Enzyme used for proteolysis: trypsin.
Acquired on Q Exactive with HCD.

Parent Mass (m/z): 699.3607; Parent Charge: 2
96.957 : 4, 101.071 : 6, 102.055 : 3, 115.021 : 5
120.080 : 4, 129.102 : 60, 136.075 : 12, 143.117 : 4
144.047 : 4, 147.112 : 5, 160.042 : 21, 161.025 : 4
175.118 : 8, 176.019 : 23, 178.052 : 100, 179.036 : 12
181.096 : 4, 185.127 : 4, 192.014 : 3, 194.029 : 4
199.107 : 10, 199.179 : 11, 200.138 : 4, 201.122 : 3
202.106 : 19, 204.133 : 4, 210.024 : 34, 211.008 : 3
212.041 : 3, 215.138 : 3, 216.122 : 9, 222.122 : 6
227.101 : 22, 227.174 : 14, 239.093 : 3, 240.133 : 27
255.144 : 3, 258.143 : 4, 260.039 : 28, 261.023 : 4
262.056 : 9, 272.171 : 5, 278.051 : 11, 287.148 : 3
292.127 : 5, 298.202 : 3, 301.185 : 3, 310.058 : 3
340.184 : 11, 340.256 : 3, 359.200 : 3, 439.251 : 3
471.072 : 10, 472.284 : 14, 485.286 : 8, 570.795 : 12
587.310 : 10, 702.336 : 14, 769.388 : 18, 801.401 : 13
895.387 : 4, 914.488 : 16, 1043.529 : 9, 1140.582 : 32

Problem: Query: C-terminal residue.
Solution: Arginine, symbol R.

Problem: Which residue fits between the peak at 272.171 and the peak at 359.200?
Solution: The step is 87.029; serine (S) has residue mass 87.032 and matches it.

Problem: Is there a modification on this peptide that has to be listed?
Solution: None to report.

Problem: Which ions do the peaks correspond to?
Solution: 175.118 (y1); 272.171 (y2); 359.200 (y3); 472.284 (y4); 587.310 (y5); 702.336 (y6); 801.401 (y7); 914.488 (y8); 1043.529 (y9); 1140.582 (y10); 570.795 (y10²⁺); 258.143 (b2); 255.144 (y2-NH3); 240.133 (b2-H2O); 340.184 (b6-NH3²⁺); 102.055 (a1); 439.251 (int(PELV))

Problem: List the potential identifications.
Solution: EKPELVDDLSPR, secure

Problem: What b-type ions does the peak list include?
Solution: b2.

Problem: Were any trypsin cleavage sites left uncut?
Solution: None present.